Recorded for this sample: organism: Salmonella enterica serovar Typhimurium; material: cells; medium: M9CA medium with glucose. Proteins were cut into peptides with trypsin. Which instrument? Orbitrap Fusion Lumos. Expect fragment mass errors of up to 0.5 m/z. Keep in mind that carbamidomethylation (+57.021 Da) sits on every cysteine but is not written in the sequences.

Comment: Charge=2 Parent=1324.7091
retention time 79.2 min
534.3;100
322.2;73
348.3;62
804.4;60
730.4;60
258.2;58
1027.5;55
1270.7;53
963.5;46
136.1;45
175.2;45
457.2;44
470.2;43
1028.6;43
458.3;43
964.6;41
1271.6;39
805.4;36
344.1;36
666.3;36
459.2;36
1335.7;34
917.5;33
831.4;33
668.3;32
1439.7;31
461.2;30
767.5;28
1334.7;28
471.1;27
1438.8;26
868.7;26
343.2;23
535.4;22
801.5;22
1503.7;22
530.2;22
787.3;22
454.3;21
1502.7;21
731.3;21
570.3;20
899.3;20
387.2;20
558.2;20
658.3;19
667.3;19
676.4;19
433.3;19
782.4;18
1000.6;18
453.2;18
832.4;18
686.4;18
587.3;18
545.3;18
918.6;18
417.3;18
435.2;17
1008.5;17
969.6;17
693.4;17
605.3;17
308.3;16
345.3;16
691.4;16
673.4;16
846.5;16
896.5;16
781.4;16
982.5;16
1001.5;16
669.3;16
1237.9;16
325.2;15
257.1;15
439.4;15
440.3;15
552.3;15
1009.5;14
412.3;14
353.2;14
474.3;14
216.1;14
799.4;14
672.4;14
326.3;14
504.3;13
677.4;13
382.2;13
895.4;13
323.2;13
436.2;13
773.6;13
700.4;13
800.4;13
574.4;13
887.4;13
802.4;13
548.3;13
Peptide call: LAYLSQQLTQPAPPLPVTPVPDM[+15.9949]R (99%)
Elemental formula: C120H194N30O35S | Theoretical neutral mass: 2647.4044 Da | Mass error: -0.3 ppm | Backbone bonds with an ion: 14 of 23 | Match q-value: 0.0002 | Observed mass: 2647.404 Da | Order not shown by the fragments: L1-Y3, T9-Q10, P11-A12, P13-L15, P16-V17, P19-V20, P21-D22
Peak annotations: y4 (534.3), y2 (322.2), b3 (348.3), b7 (804.4), y6 (730.4), y9 (1027.5), Imm-Y (136.1), y1 (175.2), y9+i (1028.6), b7+i (805.4), b8 (917.5), y7 (831.4), y12²⁺ (668.3), b4 (461.2), y12 (1334.7), y4+i (535.4), y14+i (1503.7), b5-H2O (530.2), b7-NH3 (787.3), y14 (1502.7), y6+i (731.3), b6-H2O (658.3), b6 (676.4), a4 (433.3), b9-H2O (1000.6), y7+i (832.4), b8+i (918.6), b5 (548.3)